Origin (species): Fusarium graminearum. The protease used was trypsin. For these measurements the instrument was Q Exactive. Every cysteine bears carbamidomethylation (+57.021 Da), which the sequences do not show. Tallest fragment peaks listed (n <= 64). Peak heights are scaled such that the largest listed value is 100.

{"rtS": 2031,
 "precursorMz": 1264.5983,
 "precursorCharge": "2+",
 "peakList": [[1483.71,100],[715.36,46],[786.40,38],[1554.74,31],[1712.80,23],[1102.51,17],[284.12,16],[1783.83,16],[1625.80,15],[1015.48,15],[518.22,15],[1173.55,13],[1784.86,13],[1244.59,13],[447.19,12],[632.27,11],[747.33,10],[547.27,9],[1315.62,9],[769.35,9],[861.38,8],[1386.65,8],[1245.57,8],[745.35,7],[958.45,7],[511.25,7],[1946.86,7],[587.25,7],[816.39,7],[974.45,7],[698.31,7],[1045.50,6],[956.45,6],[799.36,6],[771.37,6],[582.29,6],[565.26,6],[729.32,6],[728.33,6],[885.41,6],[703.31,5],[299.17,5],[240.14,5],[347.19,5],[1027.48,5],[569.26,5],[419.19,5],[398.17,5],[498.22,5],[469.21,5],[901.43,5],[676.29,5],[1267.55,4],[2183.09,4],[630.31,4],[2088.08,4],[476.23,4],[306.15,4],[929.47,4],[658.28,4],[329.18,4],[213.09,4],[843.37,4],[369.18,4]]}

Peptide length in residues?
28 amino acid residues.

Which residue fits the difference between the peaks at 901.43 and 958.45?
With a residue mass of 57.02, glycine (G) matches the gap of 57.02.

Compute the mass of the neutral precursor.
Neutral mass = 2 × (m/z − 1.00728) = 2527.182 Da.

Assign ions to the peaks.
{"347.19": "y3", "476.23": "y4", "547.27": "y5", "715.36": "y7", "786.40": "y8", "901.43": "y9", "958.45": "y10", "1015.48": "y11", "1102.51": "y12", "1173.55": "y13", "1244.59": "y14", "1315.62": "y15", "1386.65": "y16", "1483.71": "y17", "1554.74": "y18", "1625.80": "y19", "1712.80": "y20", "1783.83": "y21", "299.17": "b3", "511.25": "b5", "582.29": "b6", "745.35": "b7", "816.39": "b8", "974.45": "b10", "1045.50": "b11", "329.18": "y3-H2O", "565.26": "b6-NH3", "728.33": "b7-NH3", "799.36": "b8-NH3", "885.41": "b9-H2O", "956.45": "b10-H2O", "1027.48": "b11-H2O", "213.09": "internal PD", "240.14": "internal AAP", "284.12": "internal PDA", "306.15": "internal AYA", "369.18": "internal PAAE", "398.17": "internal ANPD", "447.19": "internal PDAY", "498.22": "internal PAAEE", "518.22": "internal PDAYA", "569.26": "internal PAAEEA"}

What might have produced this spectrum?
IANPDAYASAAPAAAASGGDAPAAEEAK [0.99]

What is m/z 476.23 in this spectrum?
m/z 476.23 is labelled y4, which refers to the last 4 residues (EEAK), charge 1+.

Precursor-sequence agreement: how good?
Compared with the calculated m/z (1264.5986), the error amounts to -0.2 ppm.

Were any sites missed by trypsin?
Missed cleavages: none.

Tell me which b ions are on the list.
b3, b5, b6, b7, b8, b10 and b11.